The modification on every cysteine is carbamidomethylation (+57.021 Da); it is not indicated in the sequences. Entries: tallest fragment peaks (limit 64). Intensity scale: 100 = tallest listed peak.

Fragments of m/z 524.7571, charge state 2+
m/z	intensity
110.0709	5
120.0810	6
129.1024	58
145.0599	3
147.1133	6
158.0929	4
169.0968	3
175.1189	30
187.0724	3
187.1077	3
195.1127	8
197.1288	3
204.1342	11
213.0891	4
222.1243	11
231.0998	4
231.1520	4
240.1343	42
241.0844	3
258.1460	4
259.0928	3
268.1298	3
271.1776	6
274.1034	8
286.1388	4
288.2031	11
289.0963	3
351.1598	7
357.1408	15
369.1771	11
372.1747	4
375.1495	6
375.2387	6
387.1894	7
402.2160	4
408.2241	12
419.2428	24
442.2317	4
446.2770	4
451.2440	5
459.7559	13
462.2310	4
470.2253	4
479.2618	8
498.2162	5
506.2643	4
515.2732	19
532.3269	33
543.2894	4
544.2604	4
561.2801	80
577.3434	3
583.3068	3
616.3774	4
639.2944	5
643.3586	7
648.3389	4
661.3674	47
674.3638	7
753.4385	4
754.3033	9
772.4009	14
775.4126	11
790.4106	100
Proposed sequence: SGETIPMASR, confident, 99%
PTMs: none
Molecular formula: C42H73N13O16S
Precursor error: -2.1 ppm
Matched intensity: 23%
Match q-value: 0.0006
Source protein: Protein-glutamine gamma-glutamyltransferase K (TGM1, F1MBB7)
Position in protein: 835-844
Organism: Bos taurus
Measured neutral mass: 1047.500 Da
Ions assigned:
110.0709	5	unassigned
120.0810	6	unassigned
129.1024	58	unassigned
145.0599	3	b2
147.1133	6	unassigned
158.0929	4	y1-NH3
169.0968	3	unassigned
175.1189	30	y1
187.0724	3	unassigned
187.1077	3	unassigned
195.1127	8	unassigned
197.1288	3	unassigned
204.1342	11	unassigned
213.0891	4	unassigned
222.1243	11	unassigned
231.0998	4	unassigned
231.1520	4	unassigned
240.1343	42	unassigned
241.0844	3	unassigned
258.1460	4	unassigned
259.0928	3	unassigned
268.1298	3	unassigned
271.1776	6	unassigned
274.1034	8	b3
286.1388	4	unassigned
288.2031	11	unassigned
289.0963	3	unassigned
351.1598	7	unassigned
357.1408	15	b4-H2O
369.1771	11	unassigned
372.1747	4	unassigned
375.1495	6	b4
375.2387	6	unassigned
387.1894	7	unassigned
402.2160	4	unassigned
408.2241	12	unassigned
419.2428	24	unassigned
442.2317	4	unassigned
446.2770	4	unassigned
451.2440	5	unassigned
459.7559	13	unassigned
462.2310	4	unassigned
470.2253	4	b5-H2O
479.2618	8	unassigned
498.2162	5	unassigned
506.2643	4	unassigned
515.2732	19	unassigned
532.3269	33	unassigned
543.2894	4	unassigned
544.2604	4	y5-NH3
561.2801	80	y5
577.3434	3	unassigned
583.3068	3	unassigned
616.3774	4	unassigned
639.2944	5	unassigned
643.3586	7	unassigned
648.3389	4	unassigned
661.3674	47	unassigned
674.3638	7	y6
753.4385	4	unassigned
754.3033	9	unassigned
772.4009	14	unassigned
775.4126	11	y7
790.4106	100	unassigned

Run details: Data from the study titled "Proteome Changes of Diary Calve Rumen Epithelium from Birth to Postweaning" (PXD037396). Organism: Bos taurus. Conditions of this sample: strain: Holstein; material: rumen epithelium. Digestion enzyme: trypsin. Spectra were recorded on Q Exactive HF using HCD fragmentation.